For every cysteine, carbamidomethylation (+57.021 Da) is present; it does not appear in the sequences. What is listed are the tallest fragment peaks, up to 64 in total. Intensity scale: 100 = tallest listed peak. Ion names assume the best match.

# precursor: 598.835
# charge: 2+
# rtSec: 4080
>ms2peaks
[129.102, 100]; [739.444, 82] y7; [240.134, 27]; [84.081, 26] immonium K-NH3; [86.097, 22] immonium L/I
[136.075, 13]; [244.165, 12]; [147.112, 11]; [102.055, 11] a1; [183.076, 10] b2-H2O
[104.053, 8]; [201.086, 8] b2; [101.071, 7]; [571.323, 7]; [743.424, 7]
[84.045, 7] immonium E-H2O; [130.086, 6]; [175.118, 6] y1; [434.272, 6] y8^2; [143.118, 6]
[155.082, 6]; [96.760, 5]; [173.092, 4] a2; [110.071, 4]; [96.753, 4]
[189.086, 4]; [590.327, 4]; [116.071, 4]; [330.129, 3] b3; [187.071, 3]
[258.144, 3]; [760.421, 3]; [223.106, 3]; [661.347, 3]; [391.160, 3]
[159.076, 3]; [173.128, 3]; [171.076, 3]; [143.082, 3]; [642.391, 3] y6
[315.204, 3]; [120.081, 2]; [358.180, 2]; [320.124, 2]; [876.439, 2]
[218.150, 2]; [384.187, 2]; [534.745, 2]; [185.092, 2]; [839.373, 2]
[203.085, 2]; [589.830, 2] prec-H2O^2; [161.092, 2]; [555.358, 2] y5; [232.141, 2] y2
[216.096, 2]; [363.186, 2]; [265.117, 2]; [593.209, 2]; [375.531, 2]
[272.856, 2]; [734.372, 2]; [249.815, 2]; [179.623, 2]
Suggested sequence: EAEKPSPLLGR
Estimated confidence: 0.99
PTMs: none | Calculated monoisotopic mass: 1195.6561 Da | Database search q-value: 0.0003 | From protein: Obg-like ATPase 1 (TRIADDRAFT_30808, B3S896) | Location: 7-17 | Neutral mass: 1195.655 Da

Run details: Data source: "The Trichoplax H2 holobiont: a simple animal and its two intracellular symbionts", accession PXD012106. Organism: Trichoplax sp. H2. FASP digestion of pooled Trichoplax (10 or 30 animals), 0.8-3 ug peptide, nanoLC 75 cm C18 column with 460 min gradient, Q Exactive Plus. Conditions of this sample: material: whole animals. The proteins underwent trypsin digestion. Spectra were acquired by HCD fragmentation.